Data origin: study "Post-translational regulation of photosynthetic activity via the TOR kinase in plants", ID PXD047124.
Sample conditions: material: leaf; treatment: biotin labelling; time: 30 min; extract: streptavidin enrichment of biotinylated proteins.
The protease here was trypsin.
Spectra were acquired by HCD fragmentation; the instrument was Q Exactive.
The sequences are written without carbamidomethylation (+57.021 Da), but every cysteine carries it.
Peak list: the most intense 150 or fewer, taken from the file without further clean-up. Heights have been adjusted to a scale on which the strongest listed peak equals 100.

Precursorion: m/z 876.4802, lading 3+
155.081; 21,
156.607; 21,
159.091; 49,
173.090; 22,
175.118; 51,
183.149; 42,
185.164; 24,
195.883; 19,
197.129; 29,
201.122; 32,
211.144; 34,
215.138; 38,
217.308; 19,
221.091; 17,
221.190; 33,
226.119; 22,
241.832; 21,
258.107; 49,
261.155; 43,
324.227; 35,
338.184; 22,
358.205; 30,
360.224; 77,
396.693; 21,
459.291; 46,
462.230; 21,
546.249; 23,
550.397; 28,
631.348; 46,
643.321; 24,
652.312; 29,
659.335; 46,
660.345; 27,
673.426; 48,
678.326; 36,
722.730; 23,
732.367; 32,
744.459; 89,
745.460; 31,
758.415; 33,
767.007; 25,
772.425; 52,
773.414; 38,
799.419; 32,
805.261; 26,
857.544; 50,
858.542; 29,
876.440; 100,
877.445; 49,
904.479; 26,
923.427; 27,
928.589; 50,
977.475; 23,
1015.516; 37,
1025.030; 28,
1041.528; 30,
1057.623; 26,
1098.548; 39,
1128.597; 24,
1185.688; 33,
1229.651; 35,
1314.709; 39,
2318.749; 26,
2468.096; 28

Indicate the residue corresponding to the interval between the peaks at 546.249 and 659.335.
Here the gap is 113.086, a match for leucine or isoleucine (L/I) with its residue mass of 113.084.

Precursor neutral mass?
(m/z − 1.00728) × 3 = 2626.419 Da.

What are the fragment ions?
261.155 [y2]; 360.224 [y3]; 459.291 [y4]; 673.426 [y6]; 744.459 [y7]; 857.544 [y8]; 928.589 [y9]; 1057.623 [y10]; 1185.688 [y11]; 1314.709 [y12]; 546.249 [b5]; 659.335 [b6]; 772.425 [b7]; 631.348 [a6]; 324.227 [internal PIL]; 550.397 [internal PILII]; 745.460 [y7 M+1]; 858.542 [y8 M+1]

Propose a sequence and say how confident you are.
N[Deamidated]GYPILIIAEDIEQEALATLVVNK - highly likely, 90%

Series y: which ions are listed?
y2, y3, y4, y6, y7, y8, y9, y10, y11 and y12.

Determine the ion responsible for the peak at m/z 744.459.
m/z 744.459 represents y7, namely the last 7 residues (ATLVVNK), charge 1+.

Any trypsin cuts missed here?
There are none.

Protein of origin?
Chaperonin 60 subunit beta 2, chloroplastic (LOC104237729, A0A1U7XDU4, Nicotiana sylvestris), residues 296 to 319; number of other genes with the same peptide: 2.